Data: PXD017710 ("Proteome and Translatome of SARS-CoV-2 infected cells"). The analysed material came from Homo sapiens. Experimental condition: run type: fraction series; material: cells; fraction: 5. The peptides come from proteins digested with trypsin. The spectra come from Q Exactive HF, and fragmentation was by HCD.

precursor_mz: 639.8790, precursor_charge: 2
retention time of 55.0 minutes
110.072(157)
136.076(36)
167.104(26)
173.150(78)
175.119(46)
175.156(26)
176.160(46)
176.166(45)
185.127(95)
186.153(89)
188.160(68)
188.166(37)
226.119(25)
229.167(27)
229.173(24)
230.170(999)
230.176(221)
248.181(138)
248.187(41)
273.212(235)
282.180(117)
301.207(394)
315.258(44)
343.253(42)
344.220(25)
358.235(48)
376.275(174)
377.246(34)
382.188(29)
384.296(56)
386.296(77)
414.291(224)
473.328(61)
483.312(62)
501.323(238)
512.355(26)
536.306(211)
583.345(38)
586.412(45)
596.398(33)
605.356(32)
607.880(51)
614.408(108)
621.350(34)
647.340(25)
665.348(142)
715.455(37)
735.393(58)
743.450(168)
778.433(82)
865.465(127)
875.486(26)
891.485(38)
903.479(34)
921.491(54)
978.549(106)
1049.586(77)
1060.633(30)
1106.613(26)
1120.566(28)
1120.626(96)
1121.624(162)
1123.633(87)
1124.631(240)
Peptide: [+229.1629]-ALSLEC[+57.0215]K[+229.1629], probability 0.99
Modified residues: a TMT 6/10/11-plex tag on the N-terminus, carbamidomethylation on C6 and a TMT 6/10/11-plex tag on K7 | Chemical formula: C50[13C]8H101N11[15N]2O16S | Theoretical neutral mass: 1277.7419 Da | Mass error: +1.2 ppm | Matched intensity: 57% | Bond coverage: 6 of 6 | Organism: Homo sapiens | Observed mass: 1277.743 Da | Residues the ladder does not order: none
Fragment ions: 230.170: tag ion; 301.207: b1; 501.323: b3; 273.212: a1; 414.291: b2; 536.306: y2; 376.275: y1; 743.450: b5; 665.348: y3; 865.465: y5; 614.408: b4; 978.549: y6; 778.433: y4; 386.296: a2; 483.312: b3-18; 473.328: a3; 586.412: a4; 715.455: a5; 903.479: b6; 596.398: b4-18; 875.486: a6; 647.340: y3-18